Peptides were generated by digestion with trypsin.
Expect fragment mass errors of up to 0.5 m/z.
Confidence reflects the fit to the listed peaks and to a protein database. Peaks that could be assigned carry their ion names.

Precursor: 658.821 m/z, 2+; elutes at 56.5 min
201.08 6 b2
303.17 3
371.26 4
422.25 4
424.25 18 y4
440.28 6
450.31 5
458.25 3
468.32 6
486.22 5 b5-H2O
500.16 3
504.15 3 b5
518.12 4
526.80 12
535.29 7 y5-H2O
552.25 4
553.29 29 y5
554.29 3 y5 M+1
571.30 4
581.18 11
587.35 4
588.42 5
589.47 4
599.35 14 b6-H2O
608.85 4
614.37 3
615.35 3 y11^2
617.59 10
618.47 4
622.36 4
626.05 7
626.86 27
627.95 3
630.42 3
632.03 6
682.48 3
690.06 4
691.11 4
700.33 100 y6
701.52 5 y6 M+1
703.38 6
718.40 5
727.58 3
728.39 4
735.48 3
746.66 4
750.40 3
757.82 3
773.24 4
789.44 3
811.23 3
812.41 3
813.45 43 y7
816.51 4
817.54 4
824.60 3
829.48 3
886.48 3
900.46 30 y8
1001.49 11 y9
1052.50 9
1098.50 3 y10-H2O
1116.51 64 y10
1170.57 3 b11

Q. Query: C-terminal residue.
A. Lysine, symbol K.

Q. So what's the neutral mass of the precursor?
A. 1315.627 Da. Working: subtract the proton mass 1.00728 from the m/z, then multiply by 2.

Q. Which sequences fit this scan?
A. SLS[Formyl]TSIFEGGYK
Match probability: 0.85
Alternative assignments: SLST[Formyl]SIFEGGYK (confidence 0.05)
Too few site-determining ions to place the modification firmly.